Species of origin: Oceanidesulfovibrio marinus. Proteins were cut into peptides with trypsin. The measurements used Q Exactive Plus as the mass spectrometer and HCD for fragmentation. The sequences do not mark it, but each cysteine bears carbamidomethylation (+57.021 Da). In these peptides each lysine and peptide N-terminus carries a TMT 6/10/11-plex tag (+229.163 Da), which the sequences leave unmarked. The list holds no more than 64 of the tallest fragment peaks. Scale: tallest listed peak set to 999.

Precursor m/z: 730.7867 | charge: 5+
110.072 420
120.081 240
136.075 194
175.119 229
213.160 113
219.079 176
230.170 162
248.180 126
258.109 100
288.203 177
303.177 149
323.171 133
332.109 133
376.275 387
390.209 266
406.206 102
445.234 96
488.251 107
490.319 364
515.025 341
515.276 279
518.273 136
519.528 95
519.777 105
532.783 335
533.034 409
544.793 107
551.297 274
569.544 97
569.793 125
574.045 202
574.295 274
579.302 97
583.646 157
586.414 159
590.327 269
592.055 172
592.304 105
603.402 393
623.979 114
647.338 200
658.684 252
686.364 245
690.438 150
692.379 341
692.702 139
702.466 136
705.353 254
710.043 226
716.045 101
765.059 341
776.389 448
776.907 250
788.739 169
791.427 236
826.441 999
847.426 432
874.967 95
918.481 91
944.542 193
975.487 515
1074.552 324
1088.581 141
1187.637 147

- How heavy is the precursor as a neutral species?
  That works out to 3648.897 Da: (m/z − 1.00728) × 5.

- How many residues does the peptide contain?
  33 residues long.

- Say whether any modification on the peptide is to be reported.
  Affirmative: oxidation on M19.

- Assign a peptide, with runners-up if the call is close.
  1. DIIHAIAAHHEDVPPQTAM[+15.9949]AVLVQAADSLSGAR (98%)

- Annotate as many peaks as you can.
  imm(H) 110.072
y1 175.119
int(VL) 213.160
int(AM[+15.9949]) 219.079
tag ion 230.170
int(AAD) 258.109
y3 303.177
int(PPQ) 323.171
y4 390.209
y10²⁺ 488.251
b12³⁺ 518.273
b13³⁺ 551.297
b14³⁺ 583.646
y6 590.327
b16³⁺ 658.684
y7 705.353
b18³⁺ 716.045
b19³⁺ 765.059
y8 776.389
b12²⁺ 776.907
b20³⁺ 788.739
b13²⁺ 826.441
y9 847.426
b14²⁺ 874.967
y10 975.487
y11 1074.552
y12 1187.637

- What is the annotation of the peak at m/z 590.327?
  mz=590.327; ion=y6; description=the last 6 residues (SLSGAR), charge 1+

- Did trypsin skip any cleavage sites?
  The peptide contains none.

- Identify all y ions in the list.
  y1, y3, y4, y6, y7, y8, y9, y10, y11 and y12.